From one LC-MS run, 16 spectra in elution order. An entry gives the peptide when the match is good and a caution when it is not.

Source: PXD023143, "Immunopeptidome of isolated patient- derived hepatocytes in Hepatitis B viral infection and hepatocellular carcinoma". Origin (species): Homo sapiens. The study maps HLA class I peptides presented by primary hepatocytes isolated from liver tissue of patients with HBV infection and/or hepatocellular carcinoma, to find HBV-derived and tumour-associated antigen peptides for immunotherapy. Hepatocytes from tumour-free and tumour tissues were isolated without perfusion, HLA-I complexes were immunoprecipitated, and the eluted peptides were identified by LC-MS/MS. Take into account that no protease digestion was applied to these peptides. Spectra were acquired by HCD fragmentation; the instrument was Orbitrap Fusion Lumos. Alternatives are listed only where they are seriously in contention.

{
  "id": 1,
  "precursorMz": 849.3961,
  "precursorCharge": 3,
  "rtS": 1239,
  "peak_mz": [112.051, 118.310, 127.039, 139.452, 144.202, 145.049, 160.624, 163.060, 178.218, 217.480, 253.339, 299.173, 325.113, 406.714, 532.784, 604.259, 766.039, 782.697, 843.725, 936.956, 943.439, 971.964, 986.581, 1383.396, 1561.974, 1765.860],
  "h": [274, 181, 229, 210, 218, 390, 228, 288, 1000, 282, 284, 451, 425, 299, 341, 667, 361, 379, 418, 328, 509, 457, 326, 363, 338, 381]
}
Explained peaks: nothing assigned
ID: unassigned

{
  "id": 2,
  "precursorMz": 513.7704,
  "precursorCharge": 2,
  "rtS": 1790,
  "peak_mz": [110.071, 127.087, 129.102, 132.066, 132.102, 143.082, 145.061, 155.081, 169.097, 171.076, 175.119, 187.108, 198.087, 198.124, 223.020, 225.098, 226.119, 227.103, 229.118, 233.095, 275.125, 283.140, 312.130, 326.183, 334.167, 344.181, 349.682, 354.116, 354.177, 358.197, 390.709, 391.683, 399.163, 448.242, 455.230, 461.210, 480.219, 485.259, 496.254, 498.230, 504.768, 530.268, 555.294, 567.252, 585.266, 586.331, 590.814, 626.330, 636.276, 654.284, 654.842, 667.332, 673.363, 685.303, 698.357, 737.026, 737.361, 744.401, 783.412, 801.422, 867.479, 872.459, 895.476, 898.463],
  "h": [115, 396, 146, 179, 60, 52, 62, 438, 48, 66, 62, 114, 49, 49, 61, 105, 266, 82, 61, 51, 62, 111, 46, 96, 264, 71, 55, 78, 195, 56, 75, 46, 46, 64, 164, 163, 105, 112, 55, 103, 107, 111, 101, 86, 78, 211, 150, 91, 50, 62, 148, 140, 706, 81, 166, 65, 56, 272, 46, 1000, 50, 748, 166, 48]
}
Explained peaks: nothing assigned
ID: unassigned

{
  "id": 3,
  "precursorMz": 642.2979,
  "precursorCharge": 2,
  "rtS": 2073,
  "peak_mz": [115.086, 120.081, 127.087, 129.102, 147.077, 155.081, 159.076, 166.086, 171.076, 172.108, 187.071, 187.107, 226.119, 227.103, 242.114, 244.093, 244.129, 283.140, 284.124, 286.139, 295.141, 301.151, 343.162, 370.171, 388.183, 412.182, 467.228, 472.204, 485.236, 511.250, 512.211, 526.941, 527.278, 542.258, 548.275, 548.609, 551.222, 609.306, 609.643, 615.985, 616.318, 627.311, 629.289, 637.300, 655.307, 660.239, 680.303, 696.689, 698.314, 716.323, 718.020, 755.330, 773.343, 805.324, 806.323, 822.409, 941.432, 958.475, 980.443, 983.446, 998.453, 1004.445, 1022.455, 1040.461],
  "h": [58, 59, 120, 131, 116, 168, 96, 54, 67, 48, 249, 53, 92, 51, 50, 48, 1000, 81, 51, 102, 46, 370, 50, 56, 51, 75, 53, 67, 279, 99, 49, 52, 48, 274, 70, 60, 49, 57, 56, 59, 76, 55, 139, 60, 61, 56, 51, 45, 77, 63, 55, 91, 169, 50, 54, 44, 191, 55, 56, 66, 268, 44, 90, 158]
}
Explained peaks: [(147.077, "y2 +AG"), (244.129, "y3 +P"), (301.151, "y4 +G"), (388.183, "y5 +S"), (485.236, "y6 +P"), (542.258, "y7 +G"), (629.289, "y8 +S"), (226.119, "b3 +APG"), (655.307, "b7"), (983.446, "b11"), (1040.461, "b12 +G"), (283.140, "y4-H2O"), (370.171, "y5-H2O"), (467.228, "y6-H2O"), (637.300, "b7-H2O"), (1022.455, "b12-H2O"), (627.311, "a7"), (127.087, "int. PG-CO"), (155.081, "int. PG"), (159.076, "int. GE-CO"), (187.071, "int. GE"), (242.114, "int. SGP")]
ID: APGDKGESGPSGPAG [99%]

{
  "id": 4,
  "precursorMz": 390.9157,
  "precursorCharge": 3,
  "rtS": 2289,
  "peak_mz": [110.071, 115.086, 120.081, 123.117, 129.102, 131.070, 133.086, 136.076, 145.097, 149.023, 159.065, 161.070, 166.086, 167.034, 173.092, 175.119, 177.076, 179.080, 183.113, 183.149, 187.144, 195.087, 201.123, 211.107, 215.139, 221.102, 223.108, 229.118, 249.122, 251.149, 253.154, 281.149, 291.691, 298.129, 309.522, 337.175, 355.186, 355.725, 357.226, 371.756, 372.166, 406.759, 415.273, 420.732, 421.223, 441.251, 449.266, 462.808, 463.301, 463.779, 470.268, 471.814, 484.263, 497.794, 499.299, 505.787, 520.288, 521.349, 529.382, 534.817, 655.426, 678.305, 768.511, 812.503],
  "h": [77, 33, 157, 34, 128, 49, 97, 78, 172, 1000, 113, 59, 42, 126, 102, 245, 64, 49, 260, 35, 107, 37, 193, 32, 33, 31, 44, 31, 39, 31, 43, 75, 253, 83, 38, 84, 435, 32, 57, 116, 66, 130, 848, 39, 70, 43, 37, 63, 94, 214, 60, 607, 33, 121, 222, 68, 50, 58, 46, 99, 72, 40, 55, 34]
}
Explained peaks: [(175.119, "y1 +R"), (529.382, "y4 +LLK"), (371.756, "y6++ +GR"), (415.273, "y7++ +S"), (471.814, "y8++ +I"), (521.349, "y9++ +V"), (229.118, "b2 +EV"), (812.503, "y7-NH3"), (406.759, "y7-NH3++"), (462.808, "y8-H2O++"), (463.301, "y8-NH3++"), (211.107, "b2-H2O"), (201.123, "a2")]
ID: EVISGRLLKR [98%]

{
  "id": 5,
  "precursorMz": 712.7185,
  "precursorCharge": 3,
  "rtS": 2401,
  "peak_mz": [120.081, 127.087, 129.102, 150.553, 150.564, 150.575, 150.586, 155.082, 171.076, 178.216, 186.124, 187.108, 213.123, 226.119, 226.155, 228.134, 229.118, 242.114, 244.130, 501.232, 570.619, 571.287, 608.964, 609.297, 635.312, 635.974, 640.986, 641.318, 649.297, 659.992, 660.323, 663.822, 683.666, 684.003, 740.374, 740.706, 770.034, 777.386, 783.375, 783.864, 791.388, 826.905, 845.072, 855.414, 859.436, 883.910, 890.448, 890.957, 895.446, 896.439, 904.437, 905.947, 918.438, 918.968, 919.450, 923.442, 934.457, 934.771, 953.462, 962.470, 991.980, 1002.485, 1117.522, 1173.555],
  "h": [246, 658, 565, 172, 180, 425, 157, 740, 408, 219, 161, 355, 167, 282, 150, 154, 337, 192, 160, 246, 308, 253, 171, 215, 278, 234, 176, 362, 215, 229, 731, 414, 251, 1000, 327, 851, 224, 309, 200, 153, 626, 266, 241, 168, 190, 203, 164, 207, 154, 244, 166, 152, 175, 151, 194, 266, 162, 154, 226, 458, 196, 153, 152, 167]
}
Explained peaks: nothing assigned
ID: not identified

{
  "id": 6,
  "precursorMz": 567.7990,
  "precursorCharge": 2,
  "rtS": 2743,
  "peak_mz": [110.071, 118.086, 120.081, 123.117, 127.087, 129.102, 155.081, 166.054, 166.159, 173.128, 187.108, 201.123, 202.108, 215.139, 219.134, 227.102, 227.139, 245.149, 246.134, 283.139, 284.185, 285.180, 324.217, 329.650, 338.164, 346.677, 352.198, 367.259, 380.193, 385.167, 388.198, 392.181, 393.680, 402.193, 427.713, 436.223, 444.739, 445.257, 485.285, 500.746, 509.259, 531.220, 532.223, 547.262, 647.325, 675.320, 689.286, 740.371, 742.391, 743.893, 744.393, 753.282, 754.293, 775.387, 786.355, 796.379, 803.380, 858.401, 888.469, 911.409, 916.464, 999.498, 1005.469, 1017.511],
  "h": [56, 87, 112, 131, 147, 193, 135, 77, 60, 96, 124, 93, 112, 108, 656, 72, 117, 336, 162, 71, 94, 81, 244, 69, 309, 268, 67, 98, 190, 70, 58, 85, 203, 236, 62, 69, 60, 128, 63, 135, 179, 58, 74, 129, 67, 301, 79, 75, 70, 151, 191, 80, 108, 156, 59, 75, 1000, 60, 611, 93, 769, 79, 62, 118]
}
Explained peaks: [(118.086, "y1 +V"), (219.134, "y2 +T"), (547.262, "b4"), (675.320, "b5 +Q"), (338.164, "b5++"), (803.380, "b6 +Q"), (402.193, "b6++"), (916.464, "b7 +I"), (1017.511, "b8 +T"), (509.259, "b8++"), (201.123, "y2-H2O"), (329.650, "b5-NH3++"), (786.355, "b6-NH3"), (393.680, "b6-NH3++"), (999.498, "b8-H2O"), (500.746, "b8-NH3++"), (647.325, "a5"), (775.387, "a6"), (888.469, "a7"), (215.139, "int. IT"), (120.081, "imm F")]
ID: FRENQQITV [90%]
Likely also present: KFVETHPEF (2+), giving y3 392.181, b6 742.391, y7 858.401, y8 1005.469

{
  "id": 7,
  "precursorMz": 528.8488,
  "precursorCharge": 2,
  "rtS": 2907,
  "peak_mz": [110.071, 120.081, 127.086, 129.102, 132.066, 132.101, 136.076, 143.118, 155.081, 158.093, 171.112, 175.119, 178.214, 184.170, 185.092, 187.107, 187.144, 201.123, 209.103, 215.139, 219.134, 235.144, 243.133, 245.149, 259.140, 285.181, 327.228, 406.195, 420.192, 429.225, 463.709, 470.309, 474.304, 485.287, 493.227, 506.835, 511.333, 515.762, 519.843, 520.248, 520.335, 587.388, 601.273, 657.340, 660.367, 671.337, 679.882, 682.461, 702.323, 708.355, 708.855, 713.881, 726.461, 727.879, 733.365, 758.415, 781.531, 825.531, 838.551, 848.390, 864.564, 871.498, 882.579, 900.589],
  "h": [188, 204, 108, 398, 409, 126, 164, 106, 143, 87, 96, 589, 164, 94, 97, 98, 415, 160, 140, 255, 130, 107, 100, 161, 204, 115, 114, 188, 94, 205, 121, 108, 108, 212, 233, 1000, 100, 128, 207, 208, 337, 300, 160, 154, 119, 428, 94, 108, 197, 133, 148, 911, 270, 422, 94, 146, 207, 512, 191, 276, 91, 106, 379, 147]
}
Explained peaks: [(175.119, "y1 +R"), (474.304, "y4 +VVT"), (587.388, "y5 +I"), (215.139, "b2 +TL"), (470.309, "b4 +VR"), (682.461, "b6 +IV"), (781.531, "b7 +V"), (882.579, "b8 +T"), (158.093, "y1-NH3"), (259.140, "y2-NH3"), (726.461, "y6-NH3"), (825.531, "y7-NH3"), (864.564, "b8-H2O"), (187.144, "a2"), (519.843, "precursor-H2O++"), (520.335, "precursor-NH3++")]
ID: TLVRIVVTR [95%]

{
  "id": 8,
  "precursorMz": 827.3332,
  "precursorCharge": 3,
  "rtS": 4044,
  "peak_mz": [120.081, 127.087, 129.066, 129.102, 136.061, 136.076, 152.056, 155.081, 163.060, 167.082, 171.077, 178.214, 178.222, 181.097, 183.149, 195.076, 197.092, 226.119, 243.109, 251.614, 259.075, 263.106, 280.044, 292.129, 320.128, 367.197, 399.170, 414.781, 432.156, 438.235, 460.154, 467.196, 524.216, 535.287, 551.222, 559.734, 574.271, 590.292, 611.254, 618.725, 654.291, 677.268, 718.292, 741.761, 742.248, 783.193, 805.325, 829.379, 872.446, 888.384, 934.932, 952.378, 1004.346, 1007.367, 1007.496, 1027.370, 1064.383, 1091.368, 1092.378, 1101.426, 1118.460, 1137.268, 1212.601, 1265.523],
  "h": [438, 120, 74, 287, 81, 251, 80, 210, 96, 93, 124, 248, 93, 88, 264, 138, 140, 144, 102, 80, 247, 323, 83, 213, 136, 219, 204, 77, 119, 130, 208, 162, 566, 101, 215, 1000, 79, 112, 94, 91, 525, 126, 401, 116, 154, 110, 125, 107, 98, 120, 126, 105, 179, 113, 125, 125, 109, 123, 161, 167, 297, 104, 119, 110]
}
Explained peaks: nothing assigned
ID: no confident match

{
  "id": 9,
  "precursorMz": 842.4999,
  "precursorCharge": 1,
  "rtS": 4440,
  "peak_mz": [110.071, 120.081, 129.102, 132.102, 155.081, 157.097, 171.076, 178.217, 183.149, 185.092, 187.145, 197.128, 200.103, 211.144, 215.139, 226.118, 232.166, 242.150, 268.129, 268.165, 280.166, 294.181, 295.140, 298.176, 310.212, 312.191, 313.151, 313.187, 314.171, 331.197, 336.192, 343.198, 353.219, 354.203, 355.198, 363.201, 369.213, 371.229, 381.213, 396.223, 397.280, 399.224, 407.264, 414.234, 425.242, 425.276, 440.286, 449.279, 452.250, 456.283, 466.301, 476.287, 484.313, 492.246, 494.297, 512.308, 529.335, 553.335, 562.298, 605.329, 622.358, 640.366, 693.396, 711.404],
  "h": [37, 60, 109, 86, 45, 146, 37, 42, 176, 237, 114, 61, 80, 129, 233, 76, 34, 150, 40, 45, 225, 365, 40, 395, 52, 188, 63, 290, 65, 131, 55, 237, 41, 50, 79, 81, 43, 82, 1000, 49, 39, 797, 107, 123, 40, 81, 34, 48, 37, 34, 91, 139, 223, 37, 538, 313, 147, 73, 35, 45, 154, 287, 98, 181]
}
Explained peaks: [(132.102, "y1 +L"), (331.197, "y3 +QA"), (185.092, "b2 +SP"), (298.176, "b3 +I"), (399.224, "b4 +T"), (512.308, "b5 +L"), (640.366, "b6 +Q"), (711.404, "b7 +A"), (313.187, "y3-H2O"), (381.213, "b4-H2O"), (494.297, "b5-H2O"), (622.358, "b6-H2O"), (693.396, "b7-H2O"), (157.097, "a2"), (371.229, "a4"), (484.313, "a5"), (183.149, "int. PI-CO"), (187.145, "int. IT-CO"), (197.128, "int. IT-H2O"), (200.103, "int. QA"), (211.144, "int. PI"), (215.139, "int. IT"), (242.150, "int. LQ"), (294.181, "int. PIT-H2O"), (312.191, "int. PIT"), (343.198, "int. TLQ"), (414.234, "int. TLQA"), (425.276, "int. PITL"), (456.283, "int. ITLQ"), (553.335, "int. PITLQ")]
ID: SPITLQAL [95%]

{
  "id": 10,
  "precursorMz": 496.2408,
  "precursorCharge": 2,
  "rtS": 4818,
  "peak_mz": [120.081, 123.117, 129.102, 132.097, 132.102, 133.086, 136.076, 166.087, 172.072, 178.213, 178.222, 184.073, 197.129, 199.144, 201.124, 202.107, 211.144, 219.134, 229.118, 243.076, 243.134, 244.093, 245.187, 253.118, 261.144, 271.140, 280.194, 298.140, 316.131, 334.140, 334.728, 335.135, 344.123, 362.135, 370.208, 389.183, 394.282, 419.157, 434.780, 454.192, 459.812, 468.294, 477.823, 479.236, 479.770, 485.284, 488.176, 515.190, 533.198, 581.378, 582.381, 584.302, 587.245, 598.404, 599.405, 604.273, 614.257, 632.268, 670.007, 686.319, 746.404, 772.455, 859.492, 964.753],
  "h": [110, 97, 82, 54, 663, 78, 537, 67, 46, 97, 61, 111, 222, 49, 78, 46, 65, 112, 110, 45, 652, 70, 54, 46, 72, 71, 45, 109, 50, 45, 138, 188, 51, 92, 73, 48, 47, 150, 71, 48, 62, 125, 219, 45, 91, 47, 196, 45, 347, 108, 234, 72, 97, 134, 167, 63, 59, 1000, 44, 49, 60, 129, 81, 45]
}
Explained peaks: [(132.102, "y1 +L"), (261.144, "y2 +E"), (362.135, "b3 +[Gln->pyro-Glu]-QSY"), (419.157, "b4 +G"), (533.198, "b5 +N"), (632.268, "b6 +V"), (243.134, "y2-H2O"), (344.123, "b3-H2O"), (515.190, "b5-H2O"), (614.257, "b6-H2O"), (334.140, "a3"), (604.273, "a6"), (172.072, "int. GN"), (199.144, "int. VV"), (201.124, "int. VE-CO"), (229.118, "int. VE"), (271.140, "int. GNV"), (335.135, "int. YGN"), (370.208, "int. GNVV"), (136.076, "imm Y")]
ID: [Gln->pyro-Glu]-QSYGNVVEL [95%]

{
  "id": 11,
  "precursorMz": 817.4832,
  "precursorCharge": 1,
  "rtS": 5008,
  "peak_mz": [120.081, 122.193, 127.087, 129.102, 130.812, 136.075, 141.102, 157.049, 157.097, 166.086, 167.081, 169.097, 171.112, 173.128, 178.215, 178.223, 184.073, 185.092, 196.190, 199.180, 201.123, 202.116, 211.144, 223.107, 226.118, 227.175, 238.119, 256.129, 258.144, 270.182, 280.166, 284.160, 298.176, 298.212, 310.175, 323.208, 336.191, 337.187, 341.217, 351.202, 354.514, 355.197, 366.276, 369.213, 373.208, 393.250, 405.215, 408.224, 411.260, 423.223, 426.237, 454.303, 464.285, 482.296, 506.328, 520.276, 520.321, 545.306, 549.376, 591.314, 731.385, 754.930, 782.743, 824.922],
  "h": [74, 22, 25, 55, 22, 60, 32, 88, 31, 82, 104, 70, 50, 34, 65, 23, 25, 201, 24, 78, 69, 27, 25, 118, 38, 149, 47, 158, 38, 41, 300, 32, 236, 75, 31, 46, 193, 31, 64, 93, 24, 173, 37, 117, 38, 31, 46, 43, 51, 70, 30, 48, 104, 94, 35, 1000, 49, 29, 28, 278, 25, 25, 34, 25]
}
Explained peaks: [(166.086, "y1 +F"), (223.107, "y2 +G"), (336.191, "y3 +L"), (423.223, "y4 +S"), (520.276, "y5 +P"), (591.314, "y6 +A"), (227.175, "b2 +II"), (298.212, "b3 +A"), (482.296, "b5 +PS"), (405.215, "y4-H2O"), (464.285, "b5-H2O"), (199.180, "a2"), (454.303, "a5"), (141.102, "int. AP-CO"), (157.097, "int. PS-CO"), (167.081, "int. PS-H2O"), (169.097, "int. AP"), (171.112, "int. LG"), (173.128, "int. SL-CO"), (185.092, "int. PS"), (201.123, "int. SL"), (238.119, "int. APS-H2O"), (256.129, "int. APS"), (258.144, "int. SLG"), (280.166, "int. PSL-H2O"), (298.176, "int. PSL"), (355.197, "int. PSLG"), (369.213, "int. IAPS"), (120.081, "imm F")]
ID: IIAPSLGF [75%]; ILAPSLFG [10%]
Another sequence also explains some of the peaks.

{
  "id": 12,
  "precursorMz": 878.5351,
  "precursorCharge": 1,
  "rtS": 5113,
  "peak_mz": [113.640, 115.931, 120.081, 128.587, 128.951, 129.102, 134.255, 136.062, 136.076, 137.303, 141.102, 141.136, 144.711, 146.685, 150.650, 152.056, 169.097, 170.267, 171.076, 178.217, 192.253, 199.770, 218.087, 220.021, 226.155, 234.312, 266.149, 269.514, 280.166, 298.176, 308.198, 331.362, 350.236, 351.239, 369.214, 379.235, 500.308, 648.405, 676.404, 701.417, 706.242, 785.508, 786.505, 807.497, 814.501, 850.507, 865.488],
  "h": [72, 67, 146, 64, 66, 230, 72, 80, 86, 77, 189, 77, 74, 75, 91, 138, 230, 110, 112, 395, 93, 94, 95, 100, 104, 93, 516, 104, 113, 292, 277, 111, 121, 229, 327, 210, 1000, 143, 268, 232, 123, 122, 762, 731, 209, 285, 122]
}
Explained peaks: [(500.308, "y5"), (807.497, "y8 +PPL"), (169.097, "b2 +AP"), (266.149, "b3 +P"), (379.235, "b4 +L"), (676.404, "b7 +PSL"), (141.102, "a2"), (351.239, "a4"), (648.405, "a7"), (280.166, "int. LPS-H2O"), (298.176, "int. LPS"), (308.198, "int. PPL"), (369.214, "int. PSLA")]
ID: APPLPSLAL [85%]

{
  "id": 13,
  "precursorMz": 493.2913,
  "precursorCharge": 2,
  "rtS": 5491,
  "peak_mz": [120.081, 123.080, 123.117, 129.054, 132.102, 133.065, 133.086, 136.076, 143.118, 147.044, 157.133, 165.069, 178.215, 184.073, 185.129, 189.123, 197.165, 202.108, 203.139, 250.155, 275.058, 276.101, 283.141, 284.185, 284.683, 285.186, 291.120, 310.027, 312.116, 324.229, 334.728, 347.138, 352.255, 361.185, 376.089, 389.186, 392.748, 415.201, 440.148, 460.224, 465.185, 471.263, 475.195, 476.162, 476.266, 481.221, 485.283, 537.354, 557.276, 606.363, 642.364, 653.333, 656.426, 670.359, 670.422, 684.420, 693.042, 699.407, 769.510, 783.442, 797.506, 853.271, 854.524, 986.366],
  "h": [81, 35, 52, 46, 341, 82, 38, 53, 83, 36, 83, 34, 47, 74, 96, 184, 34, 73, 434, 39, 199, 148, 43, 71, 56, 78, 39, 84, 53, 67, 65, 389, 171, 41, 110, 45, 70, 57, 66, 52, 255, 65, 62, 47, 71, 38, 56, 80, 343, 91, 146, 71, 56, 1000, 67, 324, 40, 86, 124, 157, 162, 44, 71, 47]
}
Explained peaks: [(132.102, "y1 +L"), (203.139, "y2 +A"), (276.101, "b2 +M[Oxidation]Q"), (347.138, "b3 +A"), (557.276, "b5 +PL"), (670.359, "b6 +L"), (783.442, "b7 +I"), (185.129, "y2-H2O"), (283.141, "b3-CH4SO"), (606.363, "b6-CH4SO"), (653.333, "b6-NH3"), (642.364, "a6"), (324.229, "int. PLL")]
ID: M[Oxidation]QAPLLIAL [95%]

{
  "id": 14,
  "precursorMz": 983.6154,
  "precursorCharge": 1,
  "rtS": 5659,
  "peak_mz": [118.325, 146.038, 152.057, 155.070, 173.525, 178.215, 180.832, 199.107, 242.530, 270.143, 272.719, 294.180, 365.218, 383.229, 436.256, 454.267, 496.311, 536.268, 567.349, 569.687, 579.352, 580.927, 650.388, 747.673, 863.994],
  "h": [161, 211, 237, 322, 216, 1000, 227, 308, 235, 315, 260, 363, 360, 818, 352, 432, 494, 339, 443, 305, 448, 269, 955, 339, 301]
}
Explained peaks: [(270.143, "b3 +APT"), (383.229, "b4 +L"), (454.267, "b5 +A"), (567.349, "b6 +L"), (436.256, "b5-H2O"), (650.388, "b7-H2O"), (496.311, "int. PTLAL")]
ID: APTLALTIAL [90%]

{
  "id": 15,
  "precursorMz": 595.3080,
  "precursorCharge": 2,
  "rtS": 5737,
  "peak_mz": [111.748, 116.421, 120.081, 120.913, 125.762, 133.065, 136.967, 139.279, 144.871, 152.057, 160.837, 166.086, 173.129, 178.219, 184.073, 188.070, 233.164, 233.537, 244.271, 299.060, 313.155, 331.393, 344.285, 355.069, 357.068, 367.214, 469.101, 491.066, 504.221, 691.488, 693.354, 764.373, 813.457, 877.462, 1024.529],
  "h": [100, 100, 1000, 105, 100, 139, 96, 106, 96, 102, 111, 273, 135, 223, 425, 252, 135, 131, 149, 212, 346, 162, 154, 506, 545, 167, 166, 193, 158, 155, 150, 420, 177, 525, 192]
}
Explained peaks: [(166.086, "y1 +F"), (313.155, "y2 +F"), (504.221, "b4"), (764.373, "b6 +LF"), (877.462, "b7 +L"), (1024.529, "b8 +F"), (813.457, "b7-CH4SO"), (120.081, "imm F")]
ID: ARM[Oxidation]ELFLFF [90%]

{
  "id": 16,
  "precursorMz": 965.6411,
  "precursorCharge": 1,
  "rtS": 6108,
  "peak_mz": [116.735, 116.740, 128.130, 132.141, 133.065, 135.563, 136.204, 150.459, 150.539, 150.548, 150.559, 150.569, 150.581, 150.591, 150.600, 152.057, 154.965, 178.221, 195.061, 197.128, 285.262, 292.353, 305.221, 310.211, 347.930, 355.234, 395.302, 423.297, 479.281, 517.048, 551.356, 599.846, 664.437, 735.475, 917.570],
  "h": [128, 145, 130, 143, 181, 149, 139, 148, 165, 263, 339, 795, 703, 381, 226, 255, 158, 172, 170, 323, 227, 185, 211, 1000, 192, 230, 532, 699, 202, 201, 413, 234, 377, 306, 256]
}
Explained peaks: [(197.128, "b2 +VP"), (310.211, "b3 +L"), (423.297, "b4 +L"), (551.356, "b5 +Q"), (664.437, "b6 +I"), (395.302, "a4"), (355.234, "int. LLQ")]
ID: VPLLQIGLL [45%]; IPVLLQAVL [45%]
Another sequence also explains some of the peaks.